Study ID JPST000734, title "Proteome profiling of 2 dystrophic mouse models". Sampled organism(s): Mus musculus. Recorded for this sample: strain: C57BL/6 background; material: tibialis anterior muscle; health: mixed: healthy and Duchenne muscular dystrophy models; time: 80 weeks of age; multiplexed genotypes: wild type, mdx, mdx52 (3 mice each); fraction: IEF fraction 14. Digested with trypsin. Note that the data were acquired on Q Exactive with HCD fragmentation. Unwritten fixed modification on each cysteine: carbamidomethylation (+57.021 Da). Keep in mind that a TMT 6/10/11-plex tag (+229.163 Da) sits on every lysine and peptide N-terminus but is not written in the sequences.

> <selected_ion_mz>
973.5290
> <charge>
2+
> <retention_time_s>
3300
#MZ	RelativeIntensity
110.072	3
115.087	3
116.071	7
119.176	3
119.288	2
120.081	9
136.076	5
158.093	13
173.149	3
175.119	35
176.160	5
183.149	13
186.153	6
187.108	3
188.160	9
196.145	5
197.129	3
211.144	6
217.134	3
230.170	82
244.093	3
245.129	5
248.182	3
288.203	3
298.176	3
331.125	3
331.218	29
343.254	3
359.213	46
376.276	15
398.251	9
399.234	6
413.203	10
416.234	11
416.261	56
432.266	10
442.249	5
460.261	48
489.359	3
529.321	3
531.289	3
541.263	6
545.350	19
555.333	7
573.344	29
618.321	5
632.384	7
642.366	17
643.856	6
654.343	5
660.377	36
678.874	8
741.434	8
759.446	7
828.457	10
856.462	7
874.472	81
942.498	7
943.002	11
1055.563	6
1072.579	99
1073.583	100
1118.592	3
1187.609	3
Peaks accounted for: 120.081 (imm(F)); 158.093 (y1-NH3+); 175.119 (y1+); 183.149 (internal PL-CO); 187.108 (internal SV); 211.144 (internal PL); 217.134 (internal PF-CO); 230.170 (tag ion); 244.093 (internal DQ); 245.129 (internal PF); 288.203 (y2+); 298.176 (internal PLS); 331.125 (internal SDQ); 331.218 (a1+); 359.213 (b1+); 398.251 (y3-H2O+); 399.234 (y3-NH3+); 413.203 (internal PLSD); 416.261 (y3+); 432.266 (a2+); 442.249 (b2-H2O+); 460.261 (b2+); 531.289 (y4+); 541.263 (internal PLSDQ); 545.350 (a3+); 555.333 (b3-H2O+); 573.344 (b3+); 618.321 (y5+); 632.384 (a4+); 642.366 (b4-H2O+); 654.343 (internal PLSDQI); 660.377 (b4+); 741.434 (b5-H2O+); 759.446 (b5+); 828.457 (y7+); 856.462 (b6-H2O+); 874.472 (b6+); 1072.579 (y9+); 1073.583 (y9+ iso1); 1118.592 (b8+); 1187.609 (y10+)
Top hit: ETLSVDPFPLSDQIR 99%
PTMs: only the fixed ones | Chemical formula: C84[13C]4H141N20[15N]O28 | Theoretical neutral mass: 1945.0359 Da | Explained intensity: 87% | Bonds covered: 12 of 14 | Species: Mus musculus | Observed mass: 1945.043 Da | Stretches of unproven order: P7-F8, P9-L10